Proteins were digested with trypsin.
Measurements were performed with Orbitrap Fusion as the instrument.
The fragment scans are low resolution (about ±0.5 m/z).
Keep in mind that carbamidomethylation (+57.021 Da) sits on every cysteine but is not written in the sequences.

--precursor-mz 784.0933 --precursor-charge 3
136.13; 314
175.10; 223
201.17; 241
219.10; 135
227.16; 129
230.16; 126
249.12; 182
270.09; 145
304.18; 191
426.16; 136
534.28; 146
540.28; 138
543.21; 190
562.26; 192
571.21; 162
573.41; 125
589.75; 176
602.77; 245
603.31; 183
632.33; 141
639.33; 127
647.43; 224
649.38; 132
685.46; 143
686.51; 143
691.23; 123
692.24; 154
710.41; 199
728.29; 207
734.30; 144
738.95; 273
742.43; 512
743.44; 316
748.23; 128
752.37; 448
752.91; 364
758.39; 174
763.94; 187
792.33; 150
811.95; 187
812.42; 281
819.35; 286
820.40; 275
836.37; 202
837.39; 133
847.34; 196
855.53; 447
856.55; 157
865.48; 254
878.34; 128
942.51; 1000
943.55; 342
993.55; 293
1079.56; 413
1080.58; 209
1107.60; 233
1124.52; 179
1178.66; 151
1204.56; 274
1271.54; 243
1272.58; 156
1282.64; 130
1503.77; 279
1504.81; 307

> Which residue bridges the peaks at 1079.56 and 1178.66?
Spacing 99.10 -> valine (V), residue mass 99.07.

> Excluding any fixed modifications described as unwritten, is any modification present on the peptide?
Nope.

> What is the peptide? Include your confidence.
LYGTQFHPEVVHSIGGQVLIR (99%)

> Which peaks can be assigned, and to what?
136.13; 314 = immonium Y
175.10; 223 = y1
201.17; 241 = y3²⁺
219.10; 135 = ?
227.16; 129 = ?
230.16; 126 = ?
249.12; 182 = a2
270.09; 145 = y2-H2O
304.18; 191 = ?
426.16; 136 = ?
534.28; 146 = ?
540.28; 138 = y10²⁺
543.21; 190 = ?
562.26; 192 = ?
571.21; 162 = ?
573.41; 125 = ?
589.75; 176 = y11²⁺
602.77; 245 = ?
603.31; 183 = ?
632.33; 141 = ?
639.33; 127 = y12²⁺ or y17³⁺
647.43; 224 = ?
649.38; 132 = ?
685.46; 143 = y6
686.51; 143 = ?
691.23; 123 = ?
692.24; 154 = b6-H2O or y19³⁺
710.41; 199 = b6
728.29; 207 = ?
734.30; 144 = ?
738.95; 273 = ?
742.43; 512 = y7
743.44; 316 = y7 isotope
748.23; 128 = b13²⁺
752.37; 448 = y14²⁺
752.91; 364 = ?
758.39; 174 = ?
763.94; 187 = ?
792.33; 150 = ?
811.95; 187 = y15-H2O²⁺
812.42; 281 = ?
819.35; 286 = a7
820.40; 275 = ?
836.37; 202 = ?
837.39; 133 = ?
847.34; 196 = b7
855.53; 447 = y8
856.55; 157 = y8 isotope
865.48; 254 = ?
878.34; 128 = ?
942.51; 1000 = y9
943.55; 342 = y9 isotope
993.55; 293 = ?
1079.56; 413 = y10
1080.58; 209 = y10 isotope
1107.60; 233 = ?
1124.52; 179 = ?
1178.66; 151 = y11
1204.56; 274 = ?
1271.54; 243 = b11
1272.58; 156 = b11 isotope
1282.64; 130 = ?
1503.77; 279 = y14
1504.81; 307 = y14 isotope

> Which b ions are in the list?
b6, b7, b11 and b13.

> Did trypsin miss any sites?
No missed cleavages.